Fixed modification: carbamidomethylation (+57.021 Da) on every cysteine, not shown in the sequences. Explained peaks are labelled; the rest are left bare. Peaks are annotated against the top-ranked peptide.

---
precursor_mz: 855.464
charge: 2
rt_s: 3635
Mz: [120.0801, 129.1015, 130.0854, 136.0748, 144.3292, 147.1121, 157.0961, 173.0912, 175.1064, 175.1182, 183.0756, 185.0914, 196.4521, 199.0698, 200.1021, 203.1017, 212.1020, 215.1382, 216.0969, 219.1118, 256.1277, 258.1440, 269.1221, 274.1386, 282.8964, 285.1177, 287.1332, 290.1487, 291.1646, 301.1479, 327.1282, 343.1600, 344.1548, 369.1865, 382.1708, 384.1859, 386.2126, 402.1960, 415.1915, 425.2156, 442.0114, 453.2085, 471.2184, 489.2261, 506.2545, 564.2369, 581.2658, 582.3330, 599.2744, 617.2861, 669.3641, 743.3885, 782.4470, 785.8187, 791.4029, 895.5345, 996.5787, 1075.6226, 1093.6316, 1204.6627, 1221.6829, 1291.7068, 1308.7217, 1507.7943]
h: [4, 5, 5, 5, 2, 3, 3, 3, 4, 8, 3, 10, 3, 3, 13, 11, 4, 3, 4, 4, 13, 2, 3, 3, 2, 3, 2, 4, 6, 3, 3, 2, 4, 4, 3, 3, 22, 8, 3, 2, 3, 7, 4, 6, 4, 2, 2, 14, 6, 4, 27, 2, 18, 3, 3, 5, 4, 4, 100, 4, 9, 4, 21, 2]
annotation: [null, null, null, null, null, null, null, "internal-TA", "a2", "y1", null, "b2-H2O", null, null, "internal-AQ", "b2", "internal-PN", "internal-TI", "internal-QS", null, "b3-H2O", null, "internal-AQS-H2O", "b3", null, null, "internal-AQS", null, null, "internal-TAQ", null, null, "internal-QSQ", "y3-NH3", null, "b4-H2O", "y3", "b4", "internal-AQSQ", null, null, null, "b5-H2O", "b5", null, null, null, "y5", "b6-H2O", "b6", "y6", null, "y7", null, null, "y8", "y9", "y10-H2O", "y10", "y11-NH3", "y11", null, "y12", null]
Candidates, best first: {"TTAQSQPTIISPVPNR": "99%"}
Molecular formula: C73H124N22O25
Monoisotopic mass: 1708.9108 Da
Bond coverage: 12 of 15
Protein: E3 ubiquitin-protein ligase RNF114 (RNF114, A0A671WF75)
Taxon: Sparus aurata
Residues whose order the peaks leave open: P12-V13, P14-N15

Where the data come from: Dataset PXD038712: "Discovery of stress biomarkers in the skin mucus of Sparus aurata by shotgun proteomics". Source organism: Sparus aurata. Sample details: material: skin mucus; treatment: hypoxia. Proteins were cut into peptides with trypsin. Recorded on Q Exactive.